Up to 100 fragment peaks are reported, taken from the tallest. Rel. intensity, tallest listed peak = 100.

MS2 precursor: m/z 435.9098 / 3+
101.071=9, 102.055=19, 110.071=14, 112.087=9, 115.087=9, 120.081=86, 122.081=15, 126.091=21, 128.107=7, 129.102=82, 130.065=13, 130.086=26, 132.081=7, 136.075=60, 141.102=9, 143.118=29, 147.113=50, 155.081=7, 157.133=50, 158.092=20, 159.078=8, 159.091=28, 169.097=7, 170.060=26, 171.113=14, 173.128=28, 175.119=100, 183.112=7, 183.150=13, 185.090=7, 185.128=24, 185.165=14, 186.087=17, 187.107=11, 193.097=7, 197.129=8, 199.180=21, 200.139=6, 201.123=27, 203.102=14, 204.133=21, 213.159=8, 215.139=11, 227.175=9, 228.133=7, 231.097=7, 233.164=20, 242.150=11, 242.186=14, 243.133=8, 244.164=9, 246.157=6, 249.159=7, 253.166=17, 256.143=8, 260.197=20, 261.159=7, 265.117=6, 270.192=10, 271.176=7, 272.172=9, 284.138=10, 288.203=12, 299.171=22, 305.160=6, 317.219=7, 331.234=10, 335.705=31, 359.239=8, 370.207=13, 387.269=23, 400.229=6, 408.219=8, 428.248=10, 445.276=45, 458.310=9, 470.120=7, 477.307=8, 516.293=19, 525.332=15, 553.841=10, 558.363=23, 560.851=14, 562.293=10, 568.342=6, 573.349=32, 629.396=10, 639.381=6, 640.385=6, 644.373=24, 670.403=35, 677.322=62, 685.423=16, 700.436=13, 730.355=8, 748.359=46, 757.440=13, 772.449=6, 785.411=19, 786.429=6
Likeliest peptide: LRYEDAINALK [firm]
PTMs: none | Mass error: -1.0 ppm | Matched intensity: 32% | Backbone bonds with an ion: 8 of 10 | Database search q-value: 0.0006 | Protein match: Uncharacterized protein (PANT1444_LOCUS16853, A0A7S0F3G3) | Position in protein: 451-461
Peaks accounted for: 147.113 y1 | 260.197 y2 | 331.234 y3 | 445.276 y4 | 558.363 y5 | 629.396 y6 | 270.192 b2 | 562.293 b4 | 677.322 b5 | 748.359 b6 | 129.102 y1-H2O | 130.086 y1-NH3 | 242.186 y2-H2O | 428.248 y4-NH3 | 253.166 b2-NH3 | 730.355 b6-H2O | 299.171 internal AIN | 370.207 internal AINA | 102.055 immonium E | 112.087 immonium R-NH3 | 136.075 immonium Y

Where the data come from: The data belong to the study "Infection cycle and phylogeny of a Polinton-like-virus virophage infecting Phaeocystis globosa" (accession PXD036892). Experimental condition: method: Q Exactive HF. Proteolysis was carried out with trypsin. Acquired with HCD fragmentation.